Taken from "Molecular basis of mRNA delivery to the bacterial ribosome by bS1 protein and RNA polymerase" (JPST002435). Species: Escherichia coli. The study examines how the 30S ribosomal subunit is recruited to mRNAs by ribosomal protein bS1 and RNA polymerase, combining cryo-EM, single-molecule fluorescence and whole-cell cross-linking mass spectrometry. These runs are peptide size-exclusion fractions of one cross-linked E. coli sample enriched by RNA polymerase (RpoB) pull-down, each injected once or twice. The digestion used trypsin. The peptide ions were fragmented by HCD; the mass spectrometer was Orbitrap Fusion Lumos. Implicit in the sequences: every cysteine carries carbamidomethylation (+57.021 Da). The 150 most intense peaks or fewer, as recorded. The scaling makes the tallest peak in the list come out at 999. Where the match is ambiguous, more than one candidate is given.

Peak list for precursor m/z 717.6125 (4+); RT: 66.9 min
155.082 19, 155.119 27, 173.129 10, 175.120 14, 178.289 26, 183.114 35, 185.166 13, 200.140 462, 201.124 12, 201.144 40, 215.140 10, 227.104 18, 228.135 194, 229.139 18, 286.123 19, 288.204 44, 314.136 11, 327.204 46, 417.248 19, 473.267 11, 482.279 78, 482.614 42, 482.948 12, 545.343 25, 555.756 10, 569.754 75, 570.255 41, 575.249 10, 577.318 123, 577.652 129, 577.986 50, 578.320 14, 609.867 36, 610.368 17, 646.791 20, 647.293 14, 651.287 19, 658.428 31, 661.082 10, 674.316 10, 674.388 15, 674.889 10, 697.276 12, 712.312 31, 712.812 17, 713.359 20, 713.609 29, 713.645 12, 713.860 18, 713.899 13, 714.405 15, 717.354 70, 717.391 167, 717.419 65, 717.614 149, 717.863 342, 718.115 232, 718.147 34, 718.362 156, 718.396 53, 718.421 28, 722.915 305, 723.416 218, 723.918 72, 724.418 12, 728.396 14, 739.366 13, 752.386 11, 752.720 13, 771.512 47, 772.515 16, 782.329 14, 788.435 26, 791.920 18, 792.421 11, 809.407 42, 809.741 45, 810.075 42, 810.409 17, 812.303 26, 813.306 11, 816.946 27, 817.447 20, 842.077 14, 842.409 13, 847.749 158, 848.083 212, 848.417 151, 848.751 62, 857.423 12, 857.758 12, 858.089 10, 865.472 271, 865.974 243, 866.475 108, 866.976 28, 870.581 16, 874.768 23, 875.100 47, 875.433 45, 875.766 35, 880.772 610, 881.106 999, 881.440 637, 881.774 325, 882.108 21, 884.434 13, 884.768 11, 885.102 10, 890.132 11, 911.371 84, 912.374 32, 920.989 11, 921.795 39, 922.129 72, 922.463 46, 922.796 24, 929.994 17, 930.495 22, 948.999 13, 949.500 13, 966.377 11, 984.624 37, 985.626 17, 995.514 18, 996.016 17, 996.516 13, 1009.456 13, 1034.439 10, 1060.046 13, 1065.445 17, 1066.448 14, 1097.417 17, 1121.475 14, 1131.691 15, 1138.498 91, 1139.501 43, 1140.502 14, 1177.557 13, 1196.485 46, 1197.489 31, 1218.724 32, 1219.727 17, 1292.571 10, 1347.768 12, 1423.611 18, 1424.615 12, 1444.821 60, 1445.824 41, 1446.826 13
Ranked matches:
#1 NIVDGNHQMEPGMPESFNVLLKEIR, probability 99%
Calculated monoisotopic mass: 2866.4106 Da
Share of listed intensity explained: 84%
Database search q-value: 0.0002
Protein match: DNA-directed RNA polymerase subunit beta (rpoB, P0A8V4)
Protein's organism: Escherichia coli
Precursor neutral mass: 2866.421 Da
What each peak is: y1 175.12, y2 288.20, y3 417.25, y4 545.34, y5 658.43, y6 771.51, y7 870.58, y8 984.62, y9 1131.69, y10 1218.72, y10²⁺ 609.87, y11 1347.77, y11²⁺ 674.39, y12 1444.82, y12²⁺ 722.92, y12³⁺ 482.28, y13²⁺ 788.44, y14²⁺ 816.95, y15²⁺ 865.47, y15³⁺ 577.32, y16²⁺ 929.99, y17²⁺ 995.51, y19³⁺ 752.39, y21³⁺ 809.41, y22³⁺ 847.75, y23³⁺ 880.77, b2 228.14, b3 327.20, b9 1009.46, b10 1138.50, b10²⁺ 569.75, b12 1292.57, b12²⁺ 646.79, b13 1423.61, b13²⁺ 712.31, y12-NH3²⁺ 714.41, y16-H2O²⁺ 920.99, b10-NH3 1121.48, a2 200.14, p-NH3⁴⁺ 713.36, p⁴⁺ 717.61, PG internal 155.08, EP internal 227.10, PGM internal 286.12, PES internal 314.14, PESFN internal 575.25, PESFNV internal 674.32, a2 13C 201.14, b2 13C 229.14, y12³⁺ 13C 482.61, y12³⁺ 13C2 482.95, b10²⁺ 13C 570.26, y15³⁺ 13C 577.65, y15³⁺ 13C2 577.99, y15³⁺ 13C3 578.32, y10²⁺ 13C 610.37, b12²⁺ 13C 647.29, y11²⁺ 13C 674.89, b13²⁺ 13C 712.81, p-NH3⁴⁺ 13C 713.61, p-NH3⁴⁺ 13C2 713.86, p⁴⁺ 13C 717.86, p⁴⁺ 13C2 718.12, p⁴⁺ 13C3 718.36, y12²⁺ 13C 723.42, y12²⁺ 13C2 723.92, y12²⁺ 13C3 724.42, y19³⁺ 13C 752.72, y6 13C 772.52, y21³⁺ 13C 809.74, y21³⁺ 13C2 810.08, y21³⁺ 13C3 810.41, y14²⁺ 13C 817.45, y22³⁺ 13C 848.08, y22³⁺ 13C2 848.42, y22³⁺ 13C3 848.75, y15²⁺ 13C 865.97, y15²⁺ 13C2 866.48, y15²⁺ 13C3 866.98, y23³⁺ 13C 881.11, y23³⁺ 13C2 881.44, y23³⁺ 13C3 881.77, y16²⁺ 13C 930.50, y8 13C 985.63, y17²⁺ 13C 996.02, y17²⁺ 13C2 996.52, b10 13C 1139.50, b10 13C2 1140.50, y10 13C 1219.73, b13 13C 1424.62, y12 13C 1445.82, y12 13C2 1446.83